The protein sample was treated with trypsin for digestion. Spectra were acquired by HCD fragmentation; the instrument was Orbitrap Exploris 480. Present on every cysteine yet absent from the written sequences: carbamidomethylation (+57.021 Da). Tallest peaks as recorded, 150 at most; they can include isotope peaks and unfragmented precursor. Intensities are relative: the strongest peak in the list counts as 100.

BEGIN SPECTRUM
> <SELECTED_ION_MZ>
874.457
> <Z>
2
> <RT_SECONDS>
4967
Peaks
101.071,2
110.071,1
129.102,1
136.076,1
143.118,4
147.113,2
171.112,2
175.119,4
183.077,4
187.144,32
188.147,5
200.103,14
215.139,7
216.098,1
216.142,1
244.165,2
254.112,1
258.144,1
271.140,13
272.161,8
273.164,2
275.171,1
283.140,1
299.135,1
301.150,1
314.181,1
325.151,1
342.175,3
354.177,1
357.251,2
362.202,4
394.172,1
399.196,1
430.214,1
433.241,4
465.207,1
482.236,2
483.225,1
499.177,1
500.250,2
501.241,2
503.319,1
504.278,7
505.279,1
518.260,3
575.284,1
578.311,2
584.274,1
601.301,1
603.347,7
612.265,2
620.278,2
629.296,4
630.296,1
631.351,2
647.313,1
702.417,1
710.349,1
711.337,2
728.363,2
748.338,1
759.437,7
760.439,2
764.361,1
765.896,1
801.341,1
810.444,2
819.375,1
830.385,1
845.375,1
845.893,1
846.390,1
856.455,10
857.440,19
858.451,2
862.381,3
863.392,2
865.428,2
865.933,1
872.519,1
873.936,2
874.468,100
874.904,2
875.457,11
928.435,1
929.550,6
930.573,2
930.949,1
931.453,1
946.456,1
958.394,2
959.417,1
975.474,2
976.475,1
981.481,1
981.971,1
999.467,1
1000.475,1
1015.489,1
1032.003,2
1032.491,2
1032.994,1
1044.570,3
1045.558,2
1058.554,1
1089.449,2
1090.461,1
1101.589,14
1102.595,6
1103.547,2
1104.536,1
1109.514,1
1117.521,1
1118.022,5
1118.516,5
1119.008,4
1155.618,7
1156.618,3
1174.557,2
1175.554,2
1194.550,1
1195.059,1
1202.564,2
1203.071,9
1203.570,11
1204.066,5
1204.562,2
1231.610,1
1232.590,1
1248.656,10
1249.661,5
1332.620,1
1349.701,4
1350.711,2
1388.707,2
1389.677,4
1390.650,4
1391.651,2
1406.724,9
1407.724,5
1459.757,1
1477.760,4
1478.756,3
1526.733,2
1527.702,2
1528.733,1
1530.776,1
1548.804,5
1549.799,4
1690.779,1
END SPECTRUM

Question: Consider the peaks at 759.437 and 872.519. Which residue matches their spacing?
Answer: The interval measures 113.082 and matches leucine or isoleucine (L/I), residue mass 113.084.

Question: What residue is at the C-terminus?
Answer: Lysine, K.

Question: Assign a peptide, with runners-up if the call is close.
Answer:
- AQAAGTFGDGLGVVAASQK, 99%

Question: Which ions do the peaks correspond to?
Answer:
immonium Q	101.071
y1-18	129.102
internal-GL-28	143.118
y1	147.113
internal-GL	171.112
b2-17	183.077
b2	200.103
internal-SQ	216.098
b3-17	254.112
y2-17	258.144
b3	271.140
y2	275.171
internal-AAGT	301.150
a4	314.181
b4-17	325.151
b4	342.175
y3	362.202
b5	399.196
y4	433.241
b6-18	482.236
b6-17	483.225
b6	500.250
y5	504.278
y5 iso1	505.279
y6	603.347
b7-18	629.296
b7-18 iso1	630.296
b7	647.313
y7	702.417
y8	759.437
y8 iso1	760.439
y17-18^2	765.896
b9-18	801.341
y9	872.519
y10	929.550
y11	1044.570
y12	1101.589
y12 iso1	1102.595
y13	1248.656
y13 iso1	1249.661
y14	1349.701
y14 iso1	1350.711
y15-18	1388.707
y15	1406.724
y15 iso1	1407.724
y16-18	1459.757
y16	1477.760
y16 iso1	1478.756
y17-18	1530.776
y17	1548.804
y17 iso1	1549.799

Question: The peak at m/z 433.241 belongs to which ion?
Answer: The ion observed at m/z 433.241 is y4. It represents the last 4 residues (ASQK), charge 1+.

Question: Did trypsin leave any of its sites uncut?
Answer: There are none.

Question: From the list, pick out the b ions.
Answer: b2, b3, b4, b5, b6 and b7.

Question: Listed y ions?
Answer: y1, y2, y3, y4, y5, y6, y7, y8, y9, y10, y11, y12, y13, y14, y15, y16 and y17.